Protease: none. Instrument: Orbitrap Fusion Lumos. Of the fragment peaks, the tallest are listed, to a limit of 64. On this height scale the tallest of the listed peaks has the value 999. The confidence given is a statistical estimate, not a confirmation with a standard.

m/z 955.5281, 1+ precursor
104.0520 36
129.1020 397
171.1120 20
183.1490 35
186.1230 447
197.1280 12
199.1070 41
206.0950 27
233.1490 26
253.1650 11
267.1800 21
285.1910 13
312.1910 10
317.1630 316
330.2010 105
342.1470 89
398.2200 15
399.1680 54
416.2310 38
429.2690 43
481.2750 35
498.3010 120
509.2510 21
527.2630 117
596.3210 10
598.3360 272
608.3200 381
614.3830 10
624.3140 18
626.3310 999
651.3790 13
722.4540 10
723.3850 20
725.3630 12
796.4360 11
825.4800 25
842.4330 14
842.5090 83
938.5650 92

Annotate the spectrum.
104.0520: immonium M
171.1120: int PT-28
186.1230: int GK
197.1280: int VP
199.1070: int PT
233.1490: y2
285.1910: int GKV
312.1910: y3-18
317.1630: int MGK
330.2010: y3
342.1470: b3
399.1680: b4
416.2310: int VMGK
429.2690: y4
509.2510: b5-18
527.2630: b5
598.3360: a6
608.3200: b6-18
614.3830: y6
626.3310: b6
723.3850: b7

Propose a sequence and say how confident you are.
[Gln->pyro-Glu]-QVMGKVPTI
Confidence in the match: very strong
Also possible: none found

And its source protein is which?
Adenylyl cyclase-associated protein 1 (CAP1, Q01518, Homo sapiens), residues 400 to 408.

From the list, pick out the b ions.
b3, b4, b5, b6 and b7.

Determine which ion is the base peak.
The peak at m/z 626.3310 comes from b6, that is, the first 6 residues (QVMGKV), charge 1+.